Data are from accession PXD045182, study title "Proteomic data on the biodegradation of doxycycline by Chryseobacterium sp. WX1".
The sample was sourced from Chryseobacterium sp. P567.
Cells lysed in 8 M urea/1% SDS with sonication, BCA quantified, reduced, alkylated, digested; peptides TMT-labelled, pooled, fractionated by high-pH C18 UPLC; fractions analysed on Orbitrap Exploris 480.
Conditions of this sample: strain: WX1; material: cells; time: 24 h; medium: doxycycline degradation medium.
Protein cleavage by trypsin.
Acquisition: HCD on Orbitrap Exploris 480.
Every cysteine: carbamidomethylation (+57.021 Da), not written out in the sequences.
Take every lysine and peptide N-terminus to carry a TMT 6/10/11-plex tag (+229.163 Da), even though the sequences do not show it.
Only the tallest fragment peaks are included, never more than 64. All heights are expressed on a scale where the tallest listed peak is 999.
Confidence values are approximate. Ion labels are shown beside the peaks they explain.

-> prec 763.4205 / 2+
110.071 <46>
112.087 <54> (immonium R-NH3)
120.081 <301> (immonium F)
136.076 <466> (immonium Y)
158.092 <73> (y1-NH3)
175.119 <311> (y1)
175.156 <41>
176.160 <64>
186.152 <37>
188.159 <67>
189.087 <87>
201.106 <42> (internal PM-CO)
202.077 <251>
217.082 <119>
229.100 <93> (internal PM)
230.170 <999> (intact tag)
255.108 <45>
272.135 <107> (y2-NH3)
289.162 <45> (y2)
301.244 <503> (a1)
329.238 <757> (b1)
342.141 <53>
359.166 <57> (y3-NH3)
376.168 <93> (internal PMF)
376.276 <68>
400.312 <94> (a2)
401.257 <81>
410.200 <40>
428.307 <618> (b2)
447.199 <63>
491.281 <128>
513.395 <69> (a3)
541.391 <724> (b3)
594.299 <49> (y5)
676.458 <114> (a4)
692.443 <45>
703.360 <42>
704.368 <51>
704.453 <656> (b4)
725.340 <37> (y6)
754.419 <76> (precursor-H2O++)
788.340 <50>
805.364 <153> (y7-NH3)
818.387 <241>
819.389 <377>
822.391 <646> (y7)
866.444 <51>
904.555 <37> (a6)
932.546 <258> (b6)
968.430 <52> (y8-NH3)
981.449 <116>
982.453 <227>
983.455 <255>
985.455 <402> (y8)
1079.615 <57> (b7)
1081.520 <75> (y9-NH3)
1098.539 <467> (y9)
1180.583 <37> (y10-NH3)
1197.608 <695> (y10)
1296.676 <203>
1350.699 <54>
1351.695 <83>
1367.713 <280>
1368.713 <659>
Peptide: VVLYPMFASNR
ID confidence: 0.99
Mods: only the fixed ones; Calculated mass: 1524.8326 Da; Precursor mass error: -4.0 ppm; Matched intensity: 70%; Cleavages seen: 9 of 10; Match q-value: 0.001; Observed mass: 1524.826 Da; Residues whose order the peaks leave open: A8-S9